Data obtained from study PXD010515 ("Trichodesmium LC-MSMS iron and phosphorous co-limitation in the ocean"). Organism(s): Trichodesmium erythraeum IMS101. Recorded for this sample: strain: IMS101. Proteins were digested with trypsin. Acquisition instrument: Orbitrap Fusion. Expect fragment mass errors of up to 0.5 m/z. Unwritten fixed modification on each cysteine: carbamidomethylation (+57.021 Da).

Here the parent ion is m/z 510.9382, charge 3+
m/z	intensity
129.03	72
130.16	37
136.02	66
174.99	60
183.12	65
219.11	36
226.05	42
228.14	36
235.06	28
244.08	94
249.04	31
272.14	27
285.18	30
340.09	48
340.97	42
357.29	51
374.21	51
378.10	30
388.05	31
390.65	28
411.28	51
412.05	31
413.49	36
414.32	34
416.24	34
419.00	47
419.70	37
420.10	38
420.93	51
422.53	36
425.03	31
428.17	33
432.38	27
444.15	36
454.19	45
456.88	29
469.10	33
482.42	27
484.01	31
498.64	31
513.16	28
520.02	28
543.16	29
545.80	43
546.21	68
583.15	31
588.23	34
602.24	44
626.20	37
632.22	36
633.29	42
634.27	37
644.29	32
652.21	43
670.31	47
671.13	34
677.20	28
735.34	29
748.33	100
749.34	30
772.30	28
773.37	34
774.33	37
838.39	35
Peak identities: 374.21 -> y3; 546.21 -> y5; 633.29 -> y6; 748.33 -> y7; 644.29 -> y12(2+); 244.08 -> b2; 454.19 -> b4; 583.15 -> b5; 670.31 -> b6; 129.03 -> y1-H2O; 513.16 -> b10-NH3(2+) or b10-H2O(2+); 749.34 -> y7 isotope
Suggested sequence: KDPLESIDSGDKVK
Match confidence: 99%
Close rivals: none
Precursor error: -0.6 ppm
Explained intensity: 25%
Protein's organism: Trichodesmium erythraeum
Order not fixed by the main ion series: K1-D2, P3-L4, G10-D11, K12-K14